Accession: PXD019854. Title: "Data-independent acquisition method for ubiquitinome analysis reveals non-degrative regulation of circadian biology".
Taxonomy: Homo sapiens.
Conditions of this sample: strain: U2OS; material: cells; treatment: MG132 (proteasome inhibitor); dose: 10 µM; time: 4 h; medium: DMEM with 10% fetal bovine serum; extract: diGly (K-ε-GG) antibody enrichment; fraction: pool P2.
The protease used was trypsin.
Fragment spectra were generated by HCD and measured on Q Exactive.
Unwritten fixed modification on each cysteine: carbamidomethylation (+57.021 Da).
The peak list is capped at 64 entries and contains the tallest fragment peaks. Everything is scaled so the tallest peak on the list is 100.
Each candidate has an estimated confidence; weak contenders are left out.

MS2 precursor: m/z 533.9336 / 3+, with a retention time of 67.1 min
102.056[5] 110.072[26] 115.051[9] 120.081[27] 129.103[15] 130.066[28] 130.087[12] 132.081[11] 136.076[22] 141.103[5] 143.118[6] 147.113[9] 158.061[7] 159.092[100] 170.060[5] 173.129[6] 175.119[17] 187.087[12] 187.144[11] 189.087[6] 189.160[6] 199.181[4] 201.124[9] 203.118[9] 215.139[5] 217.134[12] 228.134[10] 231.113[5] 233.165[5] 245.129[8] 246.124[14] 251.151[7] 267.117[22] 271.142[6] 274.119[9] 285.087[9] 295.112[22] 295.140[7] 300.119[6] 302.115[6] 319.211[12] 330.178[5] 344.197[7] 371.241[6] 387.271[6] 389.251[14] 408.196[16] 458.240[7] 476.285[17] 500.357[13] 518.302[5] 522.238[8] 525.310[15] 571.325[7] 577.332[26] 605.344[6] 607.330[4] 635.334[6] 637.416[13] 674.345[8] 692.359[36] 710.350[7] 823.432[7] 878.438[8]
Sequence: M[Oxidation]FIGGLSWDTSK[GG]K - 99%
Molecular formula: C71H110N18O22S
Precursor error: +1.7 ppm
Share of listed intensity explained: 57%
Bonds covered: 9 of 12
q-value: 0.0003
From protein: Heterogeneous nuclear ribonucleoprotein D-like (HNRNPDL, O14979)
Position in protein: 150-162
Species: Homo sapiens
Stretches of unproven order: M1-F2, L6-S7
Peak assignments: 115.051 -> internal-GG | 120.081 -> Imm-F | 129.103 -> y1-H2O | 130.087 -> y1-NH3 | 147.113 -> y1 | 159.092 -> Imm-W | 173.129 -> internal-LS-CO | 189.087 -> internal-TS | 201.124 -> internal-LS | 228.134 -> internal-IGG | 231.113 -> b2-CH4SO | 246.124 -> internal-SW-CO | 267.117 -> a2 | 274.119 -> internal-SW | 295.112 -> b2 | 302.115 -> internal-WD | 330.178 -> internal-SK[GG] | 344.197 -> b3-CH4SO | 371.241 -> y2-H2O | 389.251 -> y2 | 408.196 -> b3 | 458.240 -> b5-CH4SO | 476.285 -> y3 | 522.238 -> b5 | 571.325 -> b6-CH4SO | 577.332 -> y4 | 674.345 -> y5-H2O | 692.359 -> y5 | 878.438 -> y6